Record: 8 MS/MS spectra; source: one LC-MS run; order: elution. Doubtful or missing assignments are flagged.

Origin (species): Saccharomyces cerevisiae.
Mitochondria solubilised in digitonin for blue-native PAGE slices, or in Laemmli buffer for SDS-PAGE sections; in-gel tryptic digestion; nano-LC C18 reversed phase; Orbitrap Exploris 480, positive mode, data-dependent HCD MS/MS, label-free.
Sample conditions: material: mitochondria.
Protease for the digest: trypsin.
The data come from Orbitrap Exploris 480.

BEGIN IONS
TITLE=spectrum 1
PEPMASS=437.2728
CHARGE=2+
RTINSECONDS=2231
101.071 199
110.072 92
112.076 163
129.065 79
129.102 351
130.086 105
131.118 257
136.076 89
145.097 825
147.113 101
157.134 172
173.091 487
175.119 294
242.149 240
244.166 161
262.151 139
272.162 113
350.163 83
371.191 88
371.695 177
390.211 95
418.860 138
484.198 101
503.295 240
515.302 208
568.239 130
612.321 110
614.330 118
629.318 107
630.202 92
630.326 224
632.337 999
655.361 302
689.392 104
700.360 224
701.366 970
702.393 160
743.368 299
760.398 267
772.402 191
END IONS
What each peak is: none made
ID: unknown
Measured neutral mass: 872.531 Da
Some peaks fit a peptide that may have been co-isolated: LQEIQSR, charge 2, m/z 437.24; its peaks: y(1) 175.119, b(2) 242.149, y(2) 262.151, b(3) 371.191, y(3) 390.211, y(4) 503.295, y(5) 632.337, y(6) 760.398

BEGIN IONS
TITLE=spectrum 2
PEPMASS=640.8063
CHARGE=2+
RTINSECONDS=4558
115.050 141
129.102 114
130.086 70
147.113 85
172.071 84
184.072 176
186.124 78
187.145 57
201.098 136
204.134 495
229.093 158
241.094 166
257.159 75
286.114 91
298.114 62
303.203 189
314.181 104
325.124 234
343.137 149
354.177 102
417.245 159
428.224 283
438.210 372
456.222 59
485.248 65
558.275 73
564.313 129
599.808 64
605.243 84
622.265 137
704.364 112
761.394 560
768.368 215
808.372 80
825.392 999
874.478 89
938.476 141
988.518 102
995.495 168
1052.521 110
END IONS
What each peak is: none made
ID: not identified
Measured neutral mass: 1279.598 Da

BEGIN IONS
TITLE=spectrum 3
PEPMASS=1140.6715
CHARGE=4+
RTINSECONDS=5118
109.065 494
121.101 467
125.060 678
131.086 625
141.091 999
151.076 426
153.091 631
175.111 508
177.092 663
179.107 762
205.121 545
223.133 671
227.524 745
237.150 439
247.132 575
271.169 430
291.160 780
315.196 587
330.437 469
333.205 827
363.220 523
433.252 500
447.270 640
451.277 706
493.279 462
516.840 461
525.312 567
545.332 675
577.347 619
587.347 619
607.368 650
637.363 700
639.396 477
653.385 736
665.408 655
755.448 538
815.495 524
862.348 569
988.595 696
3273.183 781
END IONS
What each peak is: none made
ID: unknown
Measured neutral mass: 4558.657 Da

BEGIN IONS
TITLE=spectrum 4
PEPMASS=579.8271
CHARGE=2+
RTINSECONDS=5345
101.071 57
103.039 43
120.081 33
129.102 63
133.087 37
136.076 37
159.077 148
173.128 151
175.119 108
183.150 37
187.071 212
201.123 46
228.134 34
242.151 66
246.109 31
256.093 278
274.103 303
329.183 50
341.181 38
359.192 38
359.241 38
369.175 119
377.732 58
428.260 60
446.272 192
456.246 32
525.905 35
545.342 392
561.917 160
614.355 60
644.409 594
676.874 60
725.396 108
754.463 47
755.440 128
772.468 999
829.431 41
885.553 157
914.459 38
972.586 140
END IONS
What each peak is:
m/z 175.119: y(1)
m/z 545.342: y(4)
m/z 772.468: y(6)
m/z 885.553: y(7)
m/z 274.103: b(3)
m/z 754.463: y(6)-H2O
m/z 755.440: y(6)-NH3
m/z 377.732: y(6)-H2O^2
m/z 256.093: b(3)-H2O
m/z 369.175: b(4)-H2O
m/z 246.109: a(3)
m/z 159.077: int. TG
m/z 228.134: int. LN
ID: DTGLLNKIER [65%]
Measured neutral mass: 1157.640 Da

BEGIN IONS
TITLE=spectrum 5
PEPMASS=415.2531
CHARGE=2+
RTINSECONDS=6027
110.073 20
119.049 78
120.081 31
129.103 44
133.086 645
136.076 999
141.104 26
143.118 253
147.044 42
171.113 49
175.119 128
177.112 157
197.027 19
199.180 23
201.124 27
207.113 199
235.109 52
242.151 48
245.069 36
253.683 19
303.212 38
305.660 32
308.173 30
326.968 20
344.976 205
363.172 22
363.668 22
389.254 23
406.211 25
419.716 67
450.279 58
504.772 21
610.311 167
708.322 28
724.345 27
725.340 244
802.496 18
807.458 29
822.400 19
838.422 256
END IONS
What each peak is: none made
ID: unassigned
Measured neutral mass: 828.492 Da

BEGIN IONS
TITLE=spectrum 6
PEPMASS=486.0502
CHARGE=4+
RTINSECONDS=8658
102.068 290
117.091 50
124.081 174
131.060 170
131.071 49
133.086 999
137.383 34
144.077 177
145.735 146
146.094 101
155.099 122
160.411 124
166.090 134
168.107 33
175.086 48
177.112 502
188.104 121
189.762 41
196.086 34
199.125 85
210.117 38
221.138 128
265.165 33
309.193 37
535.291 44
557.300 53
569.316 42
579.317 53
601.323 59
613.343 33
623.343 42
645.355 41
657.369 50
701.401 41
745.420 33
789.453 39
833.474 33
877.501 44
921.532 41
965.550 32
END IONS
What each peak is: none made
ID: no reliable match
Measured neutral mass: 1940.172 Da

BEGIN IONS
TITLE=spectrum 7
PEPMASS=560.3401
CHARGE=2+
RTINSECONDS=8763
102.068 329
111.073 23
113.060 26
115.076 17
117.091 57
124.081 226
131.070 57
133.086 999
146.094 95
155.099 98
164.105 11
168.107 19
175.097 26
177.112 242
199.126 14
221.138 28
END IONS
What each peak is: none made
ID: unassigned
Measured neutral mass: 1118.666 Da

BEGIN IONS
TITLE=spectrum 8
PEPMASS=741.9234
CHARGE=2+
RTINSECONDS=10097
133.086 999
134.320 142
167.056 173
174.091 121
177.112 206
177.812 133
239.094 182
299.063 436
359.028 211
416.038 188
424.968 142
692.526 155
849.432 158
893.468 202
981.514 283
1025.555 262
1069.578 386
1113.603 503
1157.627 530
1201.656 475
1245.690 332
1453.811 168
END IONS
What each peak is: none made
ID: none found
Measured neutral mass: 1481.832 Da